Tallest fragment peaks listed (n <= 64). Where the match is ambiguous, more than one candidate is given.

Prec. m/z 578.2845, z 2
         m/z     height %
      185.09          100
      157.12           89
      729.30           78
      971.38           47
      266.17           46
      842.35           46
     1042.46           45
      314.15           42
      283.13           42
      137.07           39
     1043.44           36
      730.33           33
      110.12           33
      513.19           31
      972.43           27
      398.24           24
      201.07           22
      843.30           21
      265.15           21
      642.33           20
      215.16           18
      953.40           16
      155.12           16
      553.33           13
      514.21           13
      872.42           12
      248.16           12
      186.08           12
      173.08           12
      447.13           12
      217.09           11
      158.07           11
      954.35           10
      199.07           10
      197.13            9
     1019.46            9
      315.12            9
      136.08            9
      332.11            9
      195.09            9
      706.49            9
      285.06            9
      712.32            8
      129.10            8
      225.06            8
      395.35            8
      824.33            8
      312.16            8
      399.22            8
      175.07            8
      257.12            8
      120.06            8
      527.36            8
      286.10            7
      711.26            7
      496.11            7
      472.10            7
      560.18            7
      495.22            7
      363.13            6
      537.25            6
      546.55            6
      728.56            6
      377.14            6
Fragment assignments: 137.07 = y1-H2O | 155.12 = y1 | 157.12 = a2 | 185.09 = b2 | 265.15 = y2-H2O | 266.17 = y2-NH3 | 283.13 = y2 | 314.15 = b3 | 398.24 = y3 | 495.22 = y4-H2O | 513.19 = y4 | 642.33 = y5 | 711.26 = y6-H2O | 729.30 = y6 | 730.33 = y6 isotope | 824.33 = y7-H2O | 842.35 = y7 | 843.30 = y7 isotope | 953.40 = y8-H2O | 971.38 = y8 | 972.43 = y8 isotope | 1042.46 = y9 | 1043.44 = y9 isotope
Best candidate: IAELSEDDQK(+8.01), 99%
Chemical formula: C41[13C]6H78N10[15N]2O21 | Matched intensity: 67% | Protein: GTP-binding protein 4 (GTPBP4, Q9BZE4) | Position in protein: 296-305 | Species: Homo sapiens

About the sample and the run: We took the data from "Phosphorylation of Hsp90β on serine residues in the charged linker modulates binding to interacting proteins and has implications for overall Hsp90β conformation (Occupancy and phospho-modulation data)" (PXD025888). The sample material stems from Homo sapiens. The instrument in this experiment was Orbitrap Fusion. Low-resolution MS/MS; allow 0.5 m/z on fragment masses.